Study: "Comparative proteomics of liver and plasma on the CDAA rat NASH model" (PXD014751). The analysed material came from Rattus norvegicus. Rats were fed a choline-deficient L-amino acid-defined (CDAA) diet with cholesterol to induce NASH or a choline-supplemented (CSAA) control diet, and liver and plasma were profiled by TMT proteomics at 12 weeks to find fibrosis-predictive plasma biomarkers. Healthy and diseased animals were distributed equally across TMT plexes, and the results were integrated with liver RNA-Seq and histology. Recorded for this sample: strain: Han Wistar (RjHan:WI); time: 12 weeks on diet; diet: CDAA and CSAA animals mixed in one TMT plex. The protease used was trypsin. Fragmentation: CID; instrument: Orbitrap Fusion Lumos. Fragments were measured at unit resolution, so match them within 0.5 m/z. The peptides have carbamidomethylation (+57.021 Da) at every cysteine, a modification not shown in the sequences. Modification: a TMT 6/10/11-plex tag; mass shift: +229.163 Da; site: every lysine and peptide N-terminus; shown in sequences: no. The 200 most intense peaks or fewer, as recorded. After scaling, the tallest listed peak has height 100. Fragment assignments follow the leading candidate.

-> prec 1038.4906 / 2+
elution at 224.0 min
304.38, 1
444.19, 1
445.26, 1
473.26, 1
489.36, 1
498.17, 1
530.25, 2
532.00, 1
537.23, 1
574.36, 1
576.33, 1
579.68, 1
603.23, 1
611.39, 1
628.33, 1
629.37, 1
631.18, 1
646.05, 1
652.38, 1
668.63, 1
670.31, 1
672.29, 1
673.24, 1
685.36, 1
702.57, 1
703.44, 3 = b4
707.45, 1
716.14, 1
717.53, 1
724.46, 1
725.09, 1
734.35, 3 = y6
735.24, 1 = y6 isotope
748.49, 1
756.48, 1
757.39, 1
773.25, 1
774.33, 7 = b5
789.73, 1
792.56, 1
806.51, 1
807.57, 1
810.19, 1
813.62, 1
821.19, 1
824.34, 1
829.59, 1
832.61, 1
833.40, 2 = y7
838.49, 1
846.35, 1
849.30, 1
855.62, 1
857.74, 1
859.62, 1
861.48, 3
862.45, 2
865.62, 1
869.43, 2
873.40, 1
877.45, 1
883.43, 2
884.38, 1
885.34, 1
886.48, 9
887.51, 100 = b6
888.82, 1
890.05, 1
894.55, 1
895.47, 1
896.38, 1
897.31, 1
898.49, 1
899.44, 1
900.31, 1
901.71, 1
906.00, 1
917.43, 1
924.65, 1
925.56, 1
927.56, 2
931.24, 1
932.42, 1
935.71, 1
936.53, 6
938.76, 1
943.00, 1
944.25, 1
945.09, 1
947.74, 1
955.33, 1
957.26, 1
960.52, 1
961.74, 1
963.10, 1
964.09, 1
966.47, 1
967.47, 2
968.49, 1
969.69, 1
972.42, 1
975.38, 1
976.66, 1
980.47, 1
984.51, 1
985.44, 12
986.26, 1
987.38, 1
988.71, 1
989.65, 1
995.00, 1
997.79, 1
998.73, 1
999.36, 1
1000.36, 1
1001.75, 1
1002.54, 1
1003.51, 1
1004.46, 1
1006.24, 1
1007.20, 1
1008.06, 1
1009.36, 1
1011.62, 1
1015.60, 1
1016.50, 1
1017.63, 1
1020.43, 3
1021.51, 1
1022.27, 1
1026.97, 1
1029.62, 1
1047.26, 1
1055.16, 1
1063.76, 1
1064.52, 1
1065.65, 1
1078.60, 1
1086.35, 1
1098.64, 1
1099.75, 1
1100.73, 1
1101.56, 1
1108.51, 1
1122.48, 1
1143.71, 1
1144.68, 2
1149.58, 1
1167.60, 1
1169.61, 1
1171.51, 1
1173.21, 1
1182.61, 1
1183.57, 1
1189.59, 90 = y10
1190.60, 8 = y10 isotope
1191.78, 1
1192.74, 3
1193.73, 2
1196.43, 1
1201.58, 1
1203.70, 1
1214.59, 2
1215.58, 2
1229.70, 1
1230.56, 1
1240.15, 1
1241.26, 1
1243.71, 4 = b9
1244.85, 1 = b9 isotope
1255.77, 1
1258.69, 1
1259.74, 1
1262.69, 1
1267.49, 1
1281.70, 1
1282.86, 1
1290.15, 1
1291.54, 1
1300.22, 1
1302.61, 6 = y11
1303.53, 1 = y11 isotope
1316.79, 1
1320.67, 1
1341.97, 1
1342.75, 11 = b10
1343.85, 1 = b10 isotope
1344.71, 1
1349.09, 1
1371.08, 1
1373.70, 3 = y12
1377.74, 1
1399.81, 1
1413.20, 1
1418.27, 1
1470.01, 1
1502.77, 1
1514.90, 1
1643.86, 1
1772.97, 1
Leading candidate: DQTEAIPCVVGDEEVW
Certainty: fairly confident
Other candidates: none
PTMs: only the fixed ones | Calculated mass: 2074.9720 Da | Precursor mass error: -2.6 ppm | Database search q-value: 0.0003 | Precursor neutral mass: 2074.967 Da | Residues the ladder does not order: D1-E4, P7-V9, G11-W16